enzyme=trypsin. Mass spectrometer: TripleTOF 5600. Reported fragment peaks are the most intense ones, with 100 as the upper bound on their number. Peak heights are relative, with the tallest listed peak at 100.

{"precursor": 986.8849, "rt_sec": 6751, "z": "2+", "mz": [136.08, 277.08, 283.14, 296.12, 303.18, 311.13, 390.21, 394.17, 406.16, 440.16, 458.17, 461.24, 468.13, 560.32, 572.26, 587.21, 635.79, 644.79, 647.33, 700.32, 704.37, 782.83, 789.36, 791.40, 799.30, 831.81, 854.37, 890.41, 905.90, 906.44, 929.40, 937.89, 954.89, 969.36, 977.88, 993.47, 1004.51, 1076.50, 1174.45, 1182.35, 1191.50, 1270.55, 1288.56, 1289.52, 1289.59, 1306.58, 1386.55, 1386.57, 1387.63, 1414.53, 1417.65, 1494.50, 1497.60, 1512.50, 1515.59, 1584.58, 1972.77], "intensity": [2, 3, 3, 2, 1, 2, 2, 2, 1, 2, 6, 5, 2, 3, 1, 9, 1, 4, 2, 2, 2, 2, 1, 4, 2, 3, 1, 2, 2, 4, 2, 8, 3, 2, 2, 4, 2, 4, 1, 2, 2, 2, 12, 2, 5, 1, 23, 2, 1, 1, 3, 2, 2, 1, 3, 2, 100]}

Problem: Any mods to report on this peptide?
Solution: Yes. The peptide carries the following: oxidation on M3 and phosphorylation on T7.

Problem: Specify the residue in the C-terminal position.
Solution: Arginine, R.

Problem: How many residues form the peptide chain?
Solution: Residues: 18.

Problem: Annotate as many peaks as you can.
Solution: y14+ at 1386.55; y14-H3PO4+ at 1288.56; b4+ at 587.21; precursor-H3PO4++ at 937.89; b3+ at 458.17; y5+ at 461.24; y11+ at 993.47; y12-H3PO4+ at 1076.50; y9+ at 791.40; y10+ at 906.44; y14-H3PO4++ at 644.79; y15+ at 1515.59; y16++ at 831.81; a2+ at 283.14; int. M(ox)E at 277.08; y6+ at 560.32; precursor-CH4SO++ at 954.89; y13+ at 1289.52; y16-H3PO4++ at 782.83; precursor-H2O++ at 977.88; y8+ at 704.37; b9+ at 1182.35; b8-H3PO4+ at 969.36; Imm-Y at 136.08; y4+ at 390.21; b3-CH4SO+ at 394.17; y7+ at 647.33; b6+ at 799.30; y13-H3PO4+ at 1191.50; b13-H2O+ at 1494.50; y15-H2O+ at 1497.60; b3-H2O+ at 440.16; b2+ at 311.13; b13+ at 1512.50; y3+ at 303.18; y12+ at 1174.45; b13-H3PO4+ at 1414.53

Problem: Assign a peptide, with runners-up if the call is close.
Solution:
1. FYM(ox)EPDT(ph)SDSGSVASGAR	strong
2. FYM(ox)EPDTS(ph)DSGSVASGAR	very weak

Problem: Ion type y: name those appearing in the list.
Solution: y3, y4, y5, y6, y7, y8, y9, y10, y11, y12, y13, y14, y15 and y16.

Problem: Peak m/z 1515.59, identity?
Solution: You are looking at y15+ at m/z 1515.59, which corresponds to the last 15 residues (EPDTSDSGSVASGAR), charge 1+.

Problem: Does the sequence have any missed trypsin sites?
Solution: None present.

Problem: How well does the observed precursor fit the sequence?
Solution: The theoretical m/z is 986.8852, which gives an error of -0.3 ppm.